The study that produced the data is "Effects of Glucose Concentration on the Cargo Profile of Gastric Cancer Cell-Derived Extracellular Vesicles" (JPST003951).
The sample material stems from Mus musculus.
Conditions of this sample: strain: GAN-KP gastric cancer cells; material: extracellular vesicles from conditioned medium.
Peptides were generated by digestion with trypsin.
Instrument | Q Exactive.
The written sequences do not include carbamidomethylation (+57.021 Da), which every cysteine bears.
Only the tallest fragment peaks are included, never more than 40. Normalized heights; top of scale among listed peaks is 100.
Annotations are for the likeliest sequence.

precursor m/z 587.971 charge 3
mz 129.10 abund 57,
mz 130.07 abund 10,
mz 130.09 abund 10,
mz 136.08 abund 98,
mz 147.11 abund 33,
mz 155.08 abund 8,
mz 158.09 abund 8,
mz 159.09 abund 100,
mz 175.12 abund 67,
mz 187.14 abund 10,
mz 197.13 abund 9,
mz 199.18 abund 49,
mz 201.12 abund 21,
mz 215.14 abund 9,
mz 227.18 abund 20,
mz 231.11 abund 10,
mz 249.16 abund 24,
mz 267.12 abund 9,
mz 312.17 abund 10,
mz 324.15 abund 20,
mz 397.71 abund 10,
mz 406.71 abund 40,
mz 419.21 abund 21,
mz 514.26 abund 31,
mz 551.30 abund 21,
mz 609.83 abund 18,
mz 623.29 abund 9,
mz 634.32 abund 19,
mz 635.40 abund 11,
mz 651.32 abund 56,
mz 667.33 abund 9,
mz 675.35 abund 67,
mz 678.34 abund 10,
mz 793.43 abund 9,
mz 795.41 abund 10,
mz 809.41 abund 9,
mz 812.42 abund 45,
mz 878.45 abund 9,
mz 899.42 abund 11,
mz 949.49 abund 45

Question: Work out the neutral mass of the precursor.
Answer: 1760.891 Da, the result of (m/z minus 1.00728) times 3.

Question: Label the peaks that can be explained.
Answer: 136.08 immonium Y | 158.09 y1-NH3 | 159.09 immonium W | 175.12 y1 | 324.15 int HW | 397.71 y6-H2O^2 | 406.71 y6^2 | 419.21 b6^2 | 514.26 b4 | 651.32 b5 | 675.35 y5 | 812.42 y6

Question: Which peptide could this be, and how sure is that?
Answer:
1. ERLDHWIHSYLHR - 0.99

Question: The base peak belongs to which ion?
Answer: At m/z 159.09 the ion is immonium W, which denotes the immonium ion of tryptophan.